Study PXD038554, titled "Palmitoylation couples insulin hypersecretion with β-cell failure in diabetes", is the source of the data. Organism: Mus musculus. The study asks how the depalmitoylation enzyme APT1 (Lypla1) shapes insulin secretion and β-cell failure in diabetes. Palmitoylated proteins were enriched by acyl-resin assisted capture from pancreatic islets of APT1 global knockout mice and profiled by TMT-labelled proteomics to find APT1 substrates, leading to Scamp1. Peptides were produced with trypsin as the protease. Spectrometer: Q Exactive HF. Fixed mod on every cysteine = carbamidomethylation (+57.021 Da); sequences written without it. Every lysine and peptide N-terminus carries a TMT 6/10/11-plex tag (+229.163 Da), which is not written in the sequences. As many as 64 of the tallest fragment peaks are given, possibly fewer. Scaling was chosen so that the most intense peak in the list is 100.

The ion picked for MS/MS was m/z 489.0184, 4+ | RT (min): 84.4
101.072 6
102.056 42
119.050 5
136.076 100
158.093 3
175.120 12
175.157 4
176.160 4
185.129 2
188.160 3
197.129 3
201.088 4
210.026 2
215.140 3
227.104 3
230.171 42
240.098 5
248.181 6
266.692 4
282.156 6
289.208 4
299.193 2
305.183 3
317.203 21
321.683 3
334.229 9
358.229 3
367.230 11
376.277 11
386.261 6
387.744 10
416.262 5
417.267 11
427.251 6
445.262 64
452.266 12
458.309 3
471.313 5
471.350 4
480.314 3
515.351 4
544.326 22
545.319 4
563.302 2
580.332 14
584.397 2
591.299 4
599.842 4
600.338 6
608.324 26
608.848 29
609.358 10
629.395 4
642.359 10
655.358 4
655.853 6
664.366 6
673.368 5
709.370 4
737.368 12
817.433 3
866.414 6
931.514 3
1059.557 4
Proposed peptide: SQYEQ(+0.98)LAEQNRK
How sure: 99%
Runners-up: n/a
Modified residues: deamidation on Q5; Formula: C78[13C]8H139N21[15N]2O28; Calculated monoisotopic mass: 1952.0369 Da; Precursor mass error: +3.9 ppm; Bonds covered: 9 of 11; Species: Homo sapiens
Matched peaks:
376.277 → y1+
266.692 → y2++
387.744 → y4++
452.266 → y5++
544.326 → y7++
608.848 → y8++
673.368 → y9++
317.203 → b1+
445.262 → b2+
608.324 → b3+
737.368 → b4+
866.414 → b5+
515.351 → y2-NH3+
629.395 → y3-NH3+
599.842 → y8-H2O++
600.338 → y8-NH3++
664.366 → y9-H2O++
427.251 → b2-H2O+
591.299 → b3-NH3+
289.208 → a1+
417.267 → a2+
580.332 → a3+
709.370 → a4+
185.129 → internal-LA
201.088 → internal-AE
101.072 → Q immonium
102.056 → E immonium
136.076 → Y immonium
230.171 → whole tag